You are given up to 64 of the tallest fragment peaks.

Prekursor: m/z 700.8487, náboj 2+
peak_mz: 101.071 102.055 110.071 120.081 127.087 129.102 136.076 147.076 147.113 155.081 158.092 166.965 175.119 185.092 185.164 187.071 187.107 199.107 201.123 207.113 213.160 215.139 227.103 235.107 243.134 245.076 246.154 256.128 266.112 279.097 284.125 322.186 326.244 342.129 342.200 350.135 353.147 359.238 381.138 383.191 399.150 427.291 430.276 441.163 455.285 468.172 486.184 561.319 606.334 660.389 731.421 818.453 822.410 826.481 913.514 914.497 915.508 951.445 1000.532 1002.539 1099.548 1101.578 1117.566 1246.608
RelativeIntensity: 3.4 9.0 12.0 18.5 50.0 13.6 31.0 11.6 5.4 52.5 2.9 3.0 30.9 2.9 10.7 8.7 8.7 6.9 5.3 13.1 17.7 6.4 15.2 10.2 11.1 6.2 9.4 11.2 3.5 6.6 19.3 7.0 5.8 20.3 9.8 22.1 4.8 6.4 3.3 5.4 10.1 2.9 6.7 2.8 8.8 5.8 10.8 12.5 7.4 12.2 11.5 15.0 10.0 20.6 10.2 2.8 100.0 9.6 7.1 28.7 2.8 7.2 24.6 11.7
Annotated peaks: y_9 915.51 | b_2 155.08 | a_2 127.09 | y_1 175.12 | y_10 1002.54 | y_11 1117.57 | PED internal 342.13 | b_3 284.13 | PE internal 227.10 | y_8 818.45 | y_5 561.32 | y_6 660.39 | y_12 1246.61 | y_7 731.42 | a_3 256.13 | b_5 486.18 | b_4 399.15 | y_2 246.15 | imm(E) 102.06 | PE-CO internal 199.11 | y_4 430.28 | y_3 359.24 | ED internal 245.08 | b_5-H2O 468.17 | b_3-H2O 266.11 | b_4-H2O 381.14 | y_1-NH3 158.09 | SP internal 185.09 | y_11-H2O 1099.55
Candidate: GPEDSPSAVMAIAR
Conf.: 99%
Modified residues: none; Molecular formula: C58H97N17O21S; Monoisotopic mass: 1399.6766 Da; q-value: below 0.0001; Observed mass: 1399.683 Da; Residues whose order the peaks leave open: G1-P2

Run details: Protein cleavage by trypsin. Tandem mass spectra were obtained on Q Exactive.